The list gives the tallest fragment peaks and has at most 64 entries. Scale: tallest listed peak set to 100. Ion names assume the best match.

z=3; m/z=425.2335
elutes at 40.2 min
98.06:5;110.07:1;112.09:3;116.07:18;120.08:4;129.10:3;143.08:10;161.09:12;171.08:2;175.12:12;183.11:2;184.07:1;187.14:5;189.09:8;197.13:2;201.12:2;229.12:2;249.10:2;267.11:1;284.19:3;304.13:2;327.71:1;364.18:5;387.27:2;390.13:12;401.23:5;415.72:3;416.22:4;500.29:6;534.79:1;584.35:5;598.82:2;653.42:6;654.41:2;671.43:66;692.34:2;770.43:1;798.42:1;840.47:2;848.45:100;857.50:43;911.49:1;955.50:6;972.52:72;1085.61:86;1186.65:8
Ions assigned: 175.12 (y1), 387.27 (y3), 671.43 (y5), 857.50 (y7), 972.52 (y8), 1085.61 (y9), 1186.65 (y10), 189.09 (b2), 654.41 (y5-NH3), 327.71 (y5-NH3++), 840.47 (y7-NH3), 955.50 (y8-NH3), 534.79 (y9-NH3++), 171.08 (b2-H2O), 161.09 (a2), 201.12 (internal ID-CO), 229.12 (internal ID), 112.09 (imm(R-NH3))
Candidates:
- STIDADQRVLR - 0.99
Modifications: none; Elemental formula: C52H92N18O19; Calculated mass: 1272.6786 Da; Mass error: +0.0 ppm; Share of listed intensity explained: 61%; Cleavages seen: 7 of 10; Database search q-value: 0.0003; Neutral mass: 1272.679 Da; Residues the ladder does not order: A5-D6, Q7-R8, V9-L10

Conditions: The sample was prepared from Homo sapiens. Recorded for this sample: extract: MHC class I immunoprecipitated peptides. Which protease was used? None; the peptides were measured undigested. Note that the instrument was orbitrap.